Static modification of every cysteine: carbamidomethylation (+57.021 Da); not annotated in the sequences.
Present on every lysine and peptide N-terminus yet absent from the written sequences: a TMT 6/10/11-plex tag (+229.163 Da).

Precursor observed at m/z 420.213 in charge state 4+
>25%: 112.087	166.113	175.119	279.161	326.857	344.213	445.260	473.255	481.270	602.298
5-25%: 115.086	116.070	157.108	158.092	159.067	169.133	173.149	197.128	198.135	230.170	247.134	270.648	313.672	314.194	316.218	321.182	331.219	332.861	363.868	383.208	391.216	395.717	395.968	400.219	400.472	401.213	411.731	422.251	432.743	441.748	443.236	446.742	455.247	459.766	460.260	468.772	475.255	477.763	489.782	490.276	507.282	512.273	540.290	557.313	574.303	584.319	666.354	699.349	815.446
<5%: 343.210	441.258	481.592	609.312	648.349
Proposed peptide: NEEPVRS(+79.97)PERR
Probability: 99%
Next best: none found
Formula: C63[13C]4H114N22[15N]O25P | Share of listed intensity explained: 67%
Fragment ions:
m/z 112.09: R-NH3 immonium
m/z 157.11: y1-H2O+
m/z 158.09: y1-NH3+
m/z 166.11: y2++
m/z 169.13: int PV-CO
m/z 175.12: y1+
m/z 197.13: int PV
m/z 230.17: intact tag
m/z 270.65: y4-NH3++
m/z 279.16: y4++
m/z 313.67: y5-H3PO4++
m/z 314.19: y2-NH3+
m/z 316.22: a1+
m/z 331.22: y2+
m/z 344.21: b1+
m/z 395.72: p-H3PO4++++
m/z 395.97: p-H3PO4++++ 13C
m/z 441.26: y7-H3PO4++
m/z 443.24: y3-NH3+
m/z 445.26: a2+
m/z 455.25: b2-H2O+
m/z 460.26: y3+
m/z 473.26: b2+
m/z 477.76: b6++
m/z 489.78: y8-H3PO4++
m/z 512.27: b7-H3PO4++
m/z 540.29: y4-NH3+
m/z 557.31: y4+
m/z 574.30: a3+
m/z 602.30: b3+
m/z 699.35: b4+

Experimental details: The sample analysed here came from Homo sapiens. Cell lysates digested, labelled with tandem mass tags, phosphopeptides enriched by immobilized metal affinity chromatography (stepwise elution fractions); LC-MS/MS on a Q Exactive with MS2-based TMT quantitation. The digesting enzyme was trypsin. The instrument used was Q Exactive.